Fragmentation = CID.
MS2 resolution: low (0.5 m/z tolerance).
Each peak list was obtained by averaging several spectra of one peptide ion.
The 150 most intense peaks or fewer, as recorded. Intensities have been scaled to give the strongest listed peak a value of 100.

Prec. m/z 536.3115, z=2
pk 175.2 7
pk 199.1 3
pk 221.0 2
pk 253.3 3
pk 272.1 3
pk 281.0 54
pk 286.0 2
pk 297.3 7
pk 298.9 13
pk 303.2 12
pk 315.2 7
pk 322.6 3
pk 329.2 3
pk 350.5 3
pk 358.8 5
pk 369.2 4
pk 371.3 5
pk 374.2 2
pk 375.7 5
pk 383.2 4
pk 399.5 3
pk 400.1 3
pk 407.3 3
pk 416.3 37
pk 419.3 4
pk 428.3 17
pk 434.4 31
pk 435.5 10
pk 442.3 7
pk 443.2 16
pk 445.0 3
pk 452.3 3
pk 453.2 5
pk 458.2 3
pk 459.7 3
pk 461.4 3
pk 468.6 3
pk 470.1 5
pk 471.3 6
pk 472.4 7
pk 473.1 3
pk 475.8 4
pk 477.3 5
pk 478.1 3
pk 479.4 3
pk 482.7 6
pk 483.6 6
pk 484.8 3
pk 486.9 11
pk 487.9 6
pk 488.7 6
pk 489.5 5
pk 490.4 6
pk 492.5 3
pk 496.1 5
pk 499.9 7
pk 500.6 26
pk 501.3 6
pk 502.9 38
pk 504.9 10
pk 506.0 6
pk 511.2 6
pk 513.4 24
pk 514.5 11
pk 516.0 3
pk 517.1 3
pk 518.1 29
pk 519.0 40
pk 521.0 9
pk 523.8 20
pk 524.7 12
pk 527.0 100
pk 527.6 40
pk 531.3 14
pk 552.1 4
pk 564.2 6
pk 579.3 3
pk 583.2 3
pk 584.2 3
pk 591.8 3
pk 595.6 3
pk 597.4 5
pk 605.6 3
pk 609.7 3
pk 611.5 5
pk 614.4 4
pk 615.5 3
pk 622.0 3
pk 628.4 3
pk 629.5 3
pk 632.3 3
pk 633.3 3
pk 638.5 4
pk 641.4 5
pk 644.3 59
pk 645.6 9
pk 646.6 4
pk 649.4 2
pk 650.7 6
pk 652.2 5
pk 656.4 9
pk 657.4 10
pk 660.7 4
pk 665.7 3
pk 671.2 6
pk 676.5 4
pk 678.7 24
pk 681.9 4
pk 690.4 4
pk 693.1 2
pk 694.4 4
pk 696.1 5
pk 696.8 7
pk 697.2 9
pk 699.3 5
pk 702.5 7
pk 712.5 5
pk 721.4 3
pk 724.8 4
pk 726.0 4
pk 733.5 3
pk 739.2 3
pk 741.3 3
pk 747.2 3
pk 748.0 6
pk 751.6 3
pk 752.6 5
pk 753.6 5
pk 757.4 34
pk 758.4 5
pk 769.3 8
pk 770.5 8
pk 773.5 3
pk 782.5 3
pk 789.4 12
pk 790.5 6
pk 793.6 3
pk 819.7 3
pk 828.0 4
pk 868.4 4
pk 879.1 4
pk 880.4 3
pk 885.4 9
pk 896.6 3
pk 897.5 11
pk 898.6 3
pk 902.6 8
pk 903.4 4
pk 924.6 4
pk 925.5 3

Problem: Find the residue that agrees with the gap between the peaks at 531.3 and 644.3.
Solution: Measured gap 113.0 versus residue mass 113.1: a match to leucine or isoleucine (L/I).

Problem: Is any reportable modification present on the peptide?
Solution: No, there is none to report.

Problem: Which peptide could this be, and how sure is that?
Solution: VSQLLDLQR (prob. 99%)

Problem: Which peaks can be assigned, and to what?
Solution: 175.2 y1, 303.2 y2, 416.3 y3, 531.3 y4, 644.3 y5, 757.4 y6, 885.4 y7, 443.2 y7^2+, 486.9 y8^2+, 315.2 b3, 428.3 b4, 656.4 b6, 897.5 b8, 434.4 y7-H2O^2+, 527.0 p-H2O^2+, 758.4 y6 isotope, 898.6 b8 isotope

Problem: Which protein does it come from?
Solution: cAMP-dependent protein kinase catalytic subunit (pka1, P40376), residues 174 to 182.

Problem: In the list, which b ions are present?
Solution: b3, b4, b6 and b8.

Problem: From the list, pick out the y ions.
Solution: y1, y2, y3, y4, y5, y6, y7 and y8.